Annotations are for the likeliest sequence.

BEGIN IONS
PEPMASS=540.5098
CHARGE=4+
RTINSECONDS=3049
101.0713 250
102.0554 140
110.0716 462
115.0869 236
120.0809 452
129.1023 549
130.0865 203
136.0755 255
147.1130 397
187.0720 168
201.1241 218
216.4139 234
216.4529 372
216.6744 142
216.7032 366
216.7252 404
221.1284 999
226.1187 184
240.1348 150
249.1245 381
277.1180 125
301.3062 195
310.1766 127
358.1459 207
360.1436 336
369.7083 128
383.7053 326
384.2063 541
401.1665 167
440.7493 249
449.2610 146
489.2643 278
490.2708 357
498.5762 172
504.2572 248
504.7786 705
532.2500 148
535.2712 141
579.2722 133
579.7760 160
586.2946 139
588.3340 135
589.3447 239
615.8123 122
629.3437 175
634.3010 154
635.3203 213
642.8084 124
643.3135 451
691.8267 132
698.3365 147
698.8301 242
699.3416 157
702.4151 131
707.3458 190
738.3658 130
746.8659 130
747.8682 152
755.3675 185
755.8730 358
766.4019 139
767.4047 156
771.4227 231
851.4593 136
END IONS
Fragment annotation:
221.1284  a2
129.1023  y1-H2O
120.0809  immonium F
643.3135  y10(2+)
147.1130  y1
249.1245  b2
755.8730  y12(2+)
136.0755  immonium Y
101.0713  immonium Q
504.2572  y12(3+)
698.8301  y11-NH3(2+)
130.0865  y1-NH3
707.3458  y11(2+)
401.1665  int(EGVD)
698.3365  y11-H2O(2+)
102.0554  immonium E
586.2946  y9(2+)
746.8659  y12-H2O(2+)
ID: TFEGVDPQNTSM[+15.9949]RDVYRK (prob. 0.90)
PTMs: oxidation on M12 | Formula: C91H143N27O32S | Calculated monoisotopic mass: 2158.0113 Da | Mass error: -0.6 ppm | Intensity explained: 36% | Bond coverage: 6 of 17 | Source protein: Rab GDP dissociation inhibitor alpha (Gdi1, P50396) | Organism: Mus musculus | Measured neutral mass: 2158.010 Da | Stretches of unproven order: T1-F2, E3-D6, T10-R17

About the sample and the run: Sample organism: Mus musculus. Recorded for this sample: strain: C57BL/10J; extract: SDS lysate, MED FASP LysC and trypsin digest. Peptides were generated by digestion with trypsin. Fragmentation: HCD; instrument: Q Exactive HF.